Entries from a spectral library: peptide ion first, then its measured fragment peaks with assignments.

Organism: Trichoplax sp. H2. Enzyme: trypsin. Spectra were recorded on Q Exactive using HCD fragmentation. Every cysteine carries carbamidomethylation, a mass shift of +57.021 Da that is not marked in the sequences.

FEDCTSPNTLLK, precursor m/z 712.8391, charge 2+
1. 120.081;100 [imm F]
2. 249.123;59 [a(2)]
3. 277.117;42 [b(2)]
4. 1148.567;32 [y(10)]
5. 685.418;31 [y(6)]
6. 772.453;24 [y(7)]
7. 873.497;23 [y(8)]
8. 129.102;22 [y(1)-H2O]
9. 392.142;21 [b(3)]
10. 199.180;19
11. 147.112;17 [y(1)]
12. 201.086;16
13. 130.086;14 [y(1)-NH3]
14. 1033.521;9 [y(9)]
15. 186.091;9
16. 276.063;9 [internal-DC]
17. 260.195;7 [y(2)]
18. 136.075;7
19. 175.119;6
20. 215.138;6 [internal-TL]
21. 133.061;5
22. 273.827;5
23. 463.610;5
24. 286.101;5
25. 102.055;5 [imm E]
26. 153.971;5
27. 133.043;5 [imm C(cam)]
28. 173.091;5
29. 173.127;5
30. 101.071;5
31. 412.569;5
32. 157.095;4
33. 154.026;4
34. 117.593;4
35. 243.134;4
36. 409.563;4
37. 322.766;4
38. 127.524;4
39. 118.592;4
Reliability: 0.99

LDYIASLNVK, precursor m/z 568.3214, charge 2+
1. 136.076;100 [imm Y]
2. 86.097;95 [imm L/I]
3. 631.376;43 [y(6)]
4. 249.160;30 [internal-YI-CO]
5. 229.117;17 [b(2)]
6. 120.081;17
7. 129.102;15 [y(1)-H2O]
8. 201.123;14 [a(2)]
9. 744.463;13 [y(7)]
10. 392.182;13 [b(3)]
11. 84.081;13 [imm K-NH3]
12. 907.514;10 [y(8)]
13. 147.113;10 [y(1)]
14. 183.113;10
15. 560.338;8 [y(5)]
16. 219.149;7
17. 110.072;7
18. 84.045;7
19. 360.224;7 [y(3)]
20. 157.133;6 [internal-IA-CO]
21. 96.760;4
22. 745.457;4
23. 346.175;3
24. 459.260;3
25. 215.139;3
26. 246.181;3 [y(2)]
27. 185.128;3 [internal-IA]
28. 130.086;3 [y(1)-NH3]
29. 277.153;3 [internal-YI]
30. 102.055;3
31. 159.076;3 [internal-AS]
32. 175.119;2
33. 187.144;2
34. 169.133;2
35. 143.118;2
36. 197.128;2
37. 248.161;2
38. 1022.557;2 [y(9)]
39. 91.055;2
40. 217.136;2
41. 101.071;2
42. 279.098;2 [internal-DY]
43. 385.252;2
44. 892.479;2
45. 226.118;2
46. 683.794;2
47. 244.129;2
48. 447.352;2
49. 310.136;2
50. 209.092;2
51. 247.143;2
52. 785.984;2
53. 85.958;2
54. 331.299;2
55. 142.631;2
56. 134.369;2
57. 251.102;2 [internal-DY-CO]
58. 239.154;2
Reliability: 0.99

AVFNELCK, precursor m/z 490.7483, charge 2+
1. 86.097;100 [imm L/I]
2. 72.081;97 [imm V]
3. 143.118;79 [a(2)]
4. 120.081;75 [imm F]
5. 70.066;43
6. 187.108;30
7. 129.102;29 [y(1)-H2O]
8. 147.113;28 [y(1)]
9. 84.081;26 [imm K-NH3]
10. 331.196;20
11. 84.045;19 [imm E-H2O]
12. 441.709;19
13. 173.128;18
14. 175.120;17
15. 136.075;17
16. 171.113;17 [b(2)]
17. 87.056;17 [imm N]
18. 88.040;17
19. 110.072;16
20. 307.143;16 [y(2)]
21. 96.758;15
22. 313.114;13
23. 187.144;11
24. 199.071;11
25. 102.055;10 [imm E]
26. 215.139;10
27. 130.086;9 [y(1)-NH3]
28. 171.076;9
29. 74.061;9
30. 486.269;9
31. 295.103;9
32. 402.981;8
33. 189.087;8
34. 810.373;7
35. 101.071;5
36. 485.769;5
37. 197.129;5
38. 155.081;5
39. 221.128;4
40. 272.170;4
41. 215.103;4
42. 219.149;4
43. 430.266;4
44. 284.165;4
45. 158.092;4
46. 201.123;4
47. 595.321;4
48. 663.320;4
49. 70.029;4
50. 234.144;4
51. 610.292;3
52. 262.117;3 [internal-FN]
53. 391.163;3 [internal-FNE]
54. 181.061;3
55. 261.972;3
56. 165.101;3
57. 420.227;3 [y(3)]
58. 218.148;3
59. 649.317;3
60. 115.087;3
61. 242.113;3
62. 476.241;3
63. 129.066;3
64. 361.217;3
Reliability: 0.98